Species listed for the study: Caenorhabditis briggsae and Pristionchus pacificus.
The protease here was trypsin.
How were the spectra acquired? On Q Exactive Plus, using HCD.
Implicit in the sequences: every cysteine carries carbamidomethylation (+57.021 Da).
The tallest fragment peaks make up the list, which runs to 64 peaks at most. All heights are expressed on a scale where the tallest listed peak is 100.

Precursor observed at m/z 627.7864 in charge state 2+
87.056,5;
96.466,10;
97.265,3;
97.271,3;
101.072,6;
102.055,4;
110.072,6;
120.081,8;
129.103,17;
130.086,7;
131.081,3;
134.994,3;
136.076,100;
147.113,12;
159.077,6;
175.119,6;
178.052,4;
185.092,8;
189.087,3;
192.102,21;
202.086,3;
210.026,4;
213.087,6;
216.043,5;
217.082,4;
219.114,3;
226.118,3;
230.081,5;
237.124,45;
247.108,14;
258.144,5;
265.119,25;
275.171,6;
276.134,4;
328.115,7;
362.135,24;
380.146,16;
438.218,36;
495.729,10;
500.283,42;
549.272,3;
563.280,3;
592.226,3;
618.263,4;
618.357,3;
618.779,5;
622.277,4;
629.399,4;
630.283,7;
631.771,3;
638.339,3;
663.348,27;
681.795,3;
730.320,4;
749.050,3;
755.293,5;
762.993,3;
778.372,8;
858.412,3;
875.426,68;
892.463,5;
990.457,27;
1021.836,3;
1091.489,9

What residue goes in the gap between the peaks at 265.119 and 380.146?
Observed 115.027, residue mass 115.027, matched to aspartate (D).

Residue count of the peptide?
It has 10 residues.

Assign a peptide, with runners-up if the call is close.
YTDPDYPQQK
Assignment confidence: 0.99
Other possibilities: -

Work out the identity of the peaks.
101.072: immonium Q; 129.103: y1-H2O; 130.086: y1-NH3; 136.076: immonium Y; 147.113: y1; 185.092: DP-CO internal; 189.087: TD-CO internal; 213.087: DP internal; 217.082: TD internal; 226.118: PQ internal; 237.124: a2; 247.108: b2-H2O; 258.144: y2-NH3; 265.119: b2; 275.171: y2; 328.115: DPD internal; 362.135: b3-H2O; 380.146: b3; 438.218: y7^2; 495.729: y8^2; 500.283: y4; 592.226: b5; 618.779: prec-H2O^2; 663.348: y5; 755.293: b6; 778.372: y6; 875.426: y7; 990.457: y8